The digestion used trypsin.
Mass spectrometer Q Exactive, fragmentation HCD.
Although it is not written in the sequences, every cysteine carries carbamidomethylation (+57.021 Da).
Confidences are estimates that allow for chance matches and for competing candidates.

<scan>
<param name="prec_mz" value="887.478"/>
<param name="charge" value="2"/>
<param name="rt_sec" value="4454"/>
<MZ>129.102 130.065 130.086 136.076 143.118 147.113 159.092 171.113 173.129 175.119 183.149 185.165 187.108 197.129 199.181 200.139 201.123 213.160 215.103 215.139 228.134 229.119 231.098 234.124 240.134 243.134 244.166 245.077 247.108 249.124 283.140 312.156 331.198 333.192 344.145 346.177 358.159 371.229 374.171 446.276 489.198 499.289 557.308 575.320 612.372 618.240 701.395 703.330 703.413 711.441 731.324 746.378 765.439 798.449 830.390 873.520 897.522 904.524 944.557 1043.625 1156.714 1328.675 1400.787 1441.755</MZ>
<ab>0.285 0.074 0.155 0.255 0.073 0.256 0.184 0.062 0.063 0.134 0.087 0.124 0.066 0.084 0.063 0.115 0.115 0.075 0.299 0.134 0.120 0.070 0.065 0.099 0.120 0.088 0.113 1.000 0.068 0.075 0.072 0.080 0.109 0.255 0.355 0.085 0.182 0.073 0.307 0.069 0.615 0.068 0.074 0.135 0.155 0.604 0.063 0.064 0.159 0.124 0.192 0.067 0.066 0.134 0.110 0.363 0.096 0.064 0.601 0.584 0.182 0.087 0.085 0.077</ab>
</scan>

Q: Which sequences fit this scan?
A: (pyro)-QYVDEIVAGIKELWK, near certain

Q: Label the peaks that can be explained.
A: 129.102 -> y1-H2O; 130.086 -> y1-NH3; 136.076 -> Imm-Y; 143.118 -> int. VA-CO; 147.113 -> y1; 159.092 -> Imm-W; 171.113 -> int. VA; 185.165 -> int. IV-CO; 187.108 -> int. VD-CO; 213.160 -> int. IV; 215.103 -> int. VD; 215.139 -> int. EI-CO; 228.134 -> int. VAG; 243.134 -> int. EI; 245.077 -> int. DE; 247.108 -> a2; 333.192 -> y2; 344.145 -> int. VDE; 346.177 -> a3; 358.159 -> int. DEI; 371.229 -> int. IKE; 374.171 -> b3; 446.276 -> y3; 489.198 -> b4; 557.308 -> y4-H2O; 575.320 -> y4; 618.240 -> b5; 703.330 -> a6; 703.413 -> y5; 731.324 -> b6; 830.390 -> b7; 873.520 -> y7; 944.557 -> y8; 1043.625 -> y9; 1156.714 -> y10; 1328.675 -> b12; 1400.787 -> y12; 1441.755 -> b13